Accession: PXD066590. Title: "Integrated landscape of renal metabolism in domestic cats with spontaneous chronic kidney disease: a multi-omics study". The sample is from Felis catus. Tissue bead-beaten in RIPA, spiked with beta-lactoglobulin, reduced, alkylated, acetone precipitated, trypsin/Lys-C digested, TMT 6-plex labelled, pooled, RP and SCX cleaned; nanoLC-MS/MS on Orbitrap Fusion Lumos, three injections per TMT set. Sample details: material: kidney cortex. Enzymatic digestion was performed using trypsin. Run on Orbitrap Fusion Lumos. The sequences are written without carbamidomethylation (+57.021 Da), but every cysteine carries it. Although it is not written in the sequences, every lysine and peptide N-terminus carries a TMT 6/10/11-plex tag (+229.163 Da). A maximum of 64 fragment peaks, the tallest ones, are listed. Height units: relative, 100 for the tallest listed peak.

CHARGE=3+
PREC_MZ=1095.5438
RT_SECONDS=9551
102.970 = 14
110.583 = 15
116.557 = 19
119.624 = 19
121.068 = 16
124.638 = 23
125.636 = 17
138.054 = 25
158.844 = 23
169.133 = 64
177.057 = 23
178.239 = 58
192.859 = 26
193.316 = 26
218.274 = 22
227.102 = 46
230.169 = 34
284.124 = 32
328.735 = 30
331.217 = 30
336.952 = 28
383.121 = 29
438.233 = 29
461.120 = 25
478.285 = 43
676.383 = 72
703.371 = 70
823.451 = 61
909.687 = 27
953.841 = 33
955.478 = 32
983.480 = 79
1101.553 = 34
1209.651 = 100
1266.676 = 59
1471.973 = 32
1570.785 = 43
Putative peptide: TFPTFCLLGPEGTPVSWSLM(+15.99)DQTGEIR
Confidence: fairly high, 90%
Mods: oxidation on M20
Chemical formula: C144[13C]4H227N34[15N]O45S2
Calculated mass: 3283.6096 Da
Mass error: -0.0 ppm
Bonds covered: 8 of 26
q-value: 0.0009
Taxon: Felis catus
Precursor neutral mass: 3283.610 Da
Order taken from the database: P3-T4, P10-D21, Q22-R27
Matched peaks: 230.17 (tag ion), 284.12 (internal GPE), 331.22 (b1), 478.29 (b2), 676.38 (b4), 703.37 (y6), 823.45 (b5), 983.48 (b6), 1101.55 (y10-CH4SO), 1209.65 (b8), 1266.68 (b9), 1570.79 (y14-CH4SO)